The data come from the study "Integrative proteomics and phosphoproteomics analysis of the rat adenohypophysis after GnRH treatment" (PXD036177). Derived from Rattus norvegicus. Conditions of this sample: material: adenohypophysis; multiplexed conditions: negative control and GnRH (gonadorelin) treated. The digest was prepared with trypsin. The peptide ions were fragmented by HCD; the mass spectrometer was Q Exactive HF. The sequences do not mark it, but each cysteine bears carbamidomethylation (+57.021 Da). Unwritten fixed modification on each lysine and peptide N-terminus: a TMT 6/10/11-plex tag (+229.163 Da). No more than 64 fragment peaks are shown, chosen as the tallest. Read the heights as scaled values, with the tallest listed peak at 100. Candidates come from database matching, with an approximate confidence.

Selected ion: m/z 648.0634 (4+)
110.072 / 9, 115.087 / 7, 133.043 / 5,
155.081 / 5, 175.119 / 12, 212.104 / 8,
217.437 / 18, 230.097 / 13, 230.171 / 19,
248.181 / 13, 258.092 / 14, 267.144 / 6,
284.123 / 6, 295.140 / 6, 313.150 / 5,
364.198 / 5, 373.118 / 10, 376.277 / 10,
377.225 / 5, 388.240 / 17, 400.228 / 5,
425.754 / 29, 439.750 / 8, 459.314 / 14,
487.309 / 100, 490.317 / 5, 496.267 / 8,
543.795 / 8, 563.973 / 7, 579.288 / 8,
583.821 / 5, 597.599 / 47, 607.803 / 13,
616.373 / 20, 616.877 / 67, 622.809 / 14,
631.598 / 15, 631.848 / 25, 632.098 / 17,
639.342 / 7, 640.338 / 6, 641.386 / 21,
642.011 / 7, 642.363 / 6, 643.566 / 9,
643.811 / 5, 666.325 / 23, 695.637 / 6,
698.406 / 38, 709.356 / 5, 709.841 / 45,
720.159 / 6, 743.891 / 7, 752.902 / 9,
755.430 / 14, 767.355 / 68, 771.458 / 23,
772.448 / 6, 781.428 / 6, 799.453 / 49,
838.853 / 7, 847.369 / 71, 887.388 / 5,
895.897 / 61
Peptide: GTVPGGTPCDSSSGTCFCKR (99%)
PTMs: only the fixed ones
Error: +2.2 ppm
Share of listed intensity explained: 64%
Backbone bonds with an ion: 12 of 19
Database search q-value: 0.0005
Protein match: Laminin subunit beta-2 (Lamb2, P15800)
Location: 479-498
Order not shown by the fragments: G1-T2, P4-G5, G14-K19
Fragment assignments:
133.043 C(cam) immonium
155.081 int PG
175.119 y1
212.104 int PGG
230.097 int PC-CO
230.171 cleaved tag
258.092 int PC
313.150 int PGGT
373.118 int PCD
388.240 b2
459.314 a3
487.309 b3
579.288 y7²⁺
597.599 y13³⁺
622.809 y8²⁺
641.386 b5
643.566 parent-H2O⁴⁺
643.811 parent-NH3⁴⁺
666.325 y9²⁺
698.406 b6
709.841 y10²⁺
767.355 y11²⁺
771.458 a7
799.453 b7
838.853 y12-NH3²⁺
847.369 y12²⁺
887.388 y13-NH3²⁺
895.897 y13²⁺